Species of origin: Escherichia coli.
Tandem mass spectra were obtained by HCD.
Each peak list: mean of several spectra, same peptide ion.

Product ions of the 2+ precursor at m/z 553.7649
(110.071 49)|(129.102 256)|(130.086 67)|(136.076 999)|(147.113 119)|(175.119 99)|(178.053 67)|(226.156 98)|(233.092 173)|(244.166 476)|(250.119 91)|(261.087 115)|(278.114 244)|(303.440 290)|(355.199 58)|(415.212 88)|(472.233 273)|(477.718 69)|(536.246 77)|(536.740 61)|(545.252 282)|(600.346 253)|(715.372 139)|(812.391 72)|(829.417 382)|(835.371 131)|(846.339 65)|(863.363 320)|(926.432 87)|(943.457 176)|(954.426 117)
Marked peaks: 147.113 y1 | 244.166 y2 | 600.346 y5 | 715.372 y6 | 829.417 y7 | 415.212 y7^2 | 943.457 y8 | 472.233 y8^2 | 278.114 b2 | 863.363 b7 | 129.102 y1-H2O | 130.086 y1-NH3 | 226.156 y2-H2O | 355.199 y3-H2O | 812.391 y7-NH3 | 926.432 y8-NH3 | 261.087 b2-NH3 | 846.339 b7-NH3 | 250.119 a2 | 835.371 a7 | 545.252 p-NH3^2 | 136.076 imm(Y)
Candidate sequences:
- YNNDAREPK (prob. 0.99)
Mods: none; Chemical formula: C46H71N15O17; Monoisotopic mass: 1105.5152 Da; Share of listed intensity explained: 83%; Backbone bonds with an ion: 6 of 8; Residues the ladder does not order: A5-E7